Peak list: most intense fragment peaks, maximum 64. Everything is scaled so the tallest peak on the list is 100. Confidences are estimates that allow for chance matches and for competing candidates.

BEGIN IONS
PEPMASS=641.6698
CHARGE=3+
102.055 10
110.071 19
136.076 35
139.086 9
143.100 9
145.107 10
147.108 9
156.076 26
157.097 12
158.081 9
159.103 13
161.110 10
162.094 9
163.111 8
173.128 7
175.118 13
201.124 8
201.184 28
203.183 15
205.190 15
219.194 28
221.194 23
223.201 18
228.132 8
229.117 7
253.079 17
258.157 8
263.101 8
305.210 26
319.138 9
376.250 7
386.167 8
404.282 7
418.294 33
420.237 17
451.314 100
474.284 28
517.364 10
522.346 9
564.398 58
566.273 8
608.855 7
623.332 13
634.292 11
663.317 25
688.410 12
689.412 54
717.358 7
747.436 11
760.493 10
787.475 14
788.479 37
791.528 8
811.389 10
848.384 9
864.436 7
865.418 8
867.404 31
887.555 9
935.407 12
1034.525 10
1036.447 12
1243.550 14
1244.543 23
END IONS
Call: [+304.2054]-LVDGVVTSDVSDLYH
Posterior probability: 99%
Elemental formula: C78[13C]7H135N20[15N]O29; Calculated mass: 1921.9940 Da; Precursor mass error: -3.3 ppm; Matched intensity: 28%; Bonds covered: 10 of 14; Species: Phaeodactylum tricornutum
Fragment assignments: immonium H (110.071); immonium Y (136.076); y1 (156.076); cleaved tag (305.210); y2 (319.138); b1 (418.294); b2 (517.364); y5 (634.292); b4 (689.412); b5 (788.479); y7 (848.384); b6 (887.555); y8 (935.407); y9 (1036.447)

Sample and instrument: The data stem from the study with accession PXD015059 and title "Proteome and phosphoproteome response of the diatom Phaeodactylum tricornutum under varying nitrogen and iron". The sample analysed here came from Phaeodactylum tricornutum. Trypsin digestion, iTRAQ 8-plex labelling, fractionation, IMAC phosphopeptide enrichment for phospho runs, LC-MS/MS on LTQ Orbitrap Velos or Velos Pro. Digestion of the proteins employed trypsin. The mass spectrometer was LTQ Orbitrap Velos.